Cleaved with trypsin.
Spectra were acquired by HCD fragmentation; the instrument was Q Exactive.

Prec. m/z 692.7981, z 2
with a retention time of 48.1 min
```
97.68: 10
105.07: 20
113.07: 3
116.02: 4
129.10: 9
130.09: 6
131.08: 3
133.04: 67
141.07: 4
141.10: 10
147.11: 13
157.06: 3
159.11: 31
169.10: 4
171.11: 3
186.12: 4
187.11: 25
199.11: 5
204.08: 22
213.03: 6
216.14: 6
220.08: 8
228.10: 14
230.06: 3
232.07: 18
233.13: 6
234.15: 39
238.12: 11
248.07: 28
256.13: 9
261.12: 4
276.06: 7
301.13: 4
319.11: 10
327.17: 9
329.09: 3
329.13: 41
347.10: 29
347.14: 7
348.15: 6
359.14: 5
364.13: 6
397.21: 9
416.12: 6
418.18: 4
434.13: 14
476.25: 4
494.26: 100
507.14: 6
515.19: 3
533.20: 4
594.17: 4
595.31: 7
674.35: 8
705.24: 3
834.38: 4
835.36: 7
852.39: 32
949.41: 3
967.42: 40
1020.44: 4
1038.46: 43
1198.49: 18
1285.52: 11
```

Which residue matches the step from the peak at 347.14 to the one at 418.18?
A residue mass of 71.04, that of alanine (A), matches the observed gap of 71.04.

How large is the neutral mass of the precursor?
First m/z − 1.00728, then × 2: 1383.582 Da.

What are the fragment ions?
147.11 y1
234.15 y2
397.21 y3
494.26 y4
595.31 y5
852.39 y7
967.42 y8
1038.46 y9
1198.49 y10
1285.52 y11
187.11 b2
347.14 b3
418.18 b4
533.20 b5
129.10 y1-H2O
130.09 y1-NH3
216.14 y2-H2O
476.25 y4-H2O
674.35 y6-H2O
834.38 y7-H2O
835.36 y7-NH3
949.41 y8-H2O
1020.44 y9-H2O
169.10 b2-H2O
329.13 b3-H2O
515.19 b5-H2O
159.11 a2
171.11 internal PT-CO
199.11 internal PT
204.08 internal C(cam)A-CO
220.08 internal SC(cam)-CO
230.06 internal SC(cam)-H2O
232.07 internal C(cam)A
233.13 internal PY-CO
248.07 internal SC(cam)
261.12 internal PY
276.06 internal DC(cam)
319.11 internal SC(cam)A
347.10 internal C(cam)AD
348.15 internal PYS
359.14 internal C(cam)PT
434.13 internal SC(cam)AD
507.14 internal C(cam)ADC(cam)
133.04 C(cam) immonium

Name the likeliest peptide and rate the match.
VSC(cam)ADC(cam)PTPYSK
Conf.: 99%

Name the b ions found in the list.
b2, b3, b4 and b5.

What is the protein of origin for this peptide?
Pyruvate dehydrogenase E1 component subunit beta (LtaPh_2518000, A0A640KP99, Leishmania tarentolae), residues 317 to 328.

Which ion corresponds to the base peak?
The peak at m/z 494.26 belongs to y4, i.e. the last 4 residues (PYSK), charge 1+.

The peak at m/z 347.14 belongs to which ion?
The ion at m/z 347.14 is b3, corresponding to the first 3 residues (VSC), charge 1+.